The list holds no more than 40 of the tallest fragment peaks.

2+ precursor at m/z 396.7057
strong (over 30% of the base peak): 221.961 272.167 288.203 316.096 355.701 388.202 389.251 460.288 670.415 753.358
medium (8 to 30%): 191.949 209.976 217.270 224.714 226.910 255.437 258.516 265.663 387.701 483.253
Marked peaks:
m/z 288.203: y2+
m/z 316.096: b3-NH3+
m/z 387.701: prec-H2O++
m/z 389.251: y3+
m/z 460.288: y4+
Rank 1: QGM[+15.9949]ATLR - high
PTMs: oxidation on M3
Elemental formula: C31H57N11O11S
Error: +1.1 ppm
Backbone bonds with an ion: 3 of 6
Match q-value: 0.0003
Protein's organism: Chlorobaculum tepidum
Stretches of unproven order: Q1-M3, L6-R7

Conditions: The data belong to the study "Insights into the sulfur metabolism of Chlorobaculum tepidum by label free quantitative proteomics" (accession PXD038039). The sample comes from Chlorobaculum tepidum TLS. The sample: material: whole cell lysate; time: 20 hours post incubation. Peptides were generated by digestion with trypsin. Fragmentation technique: HCD.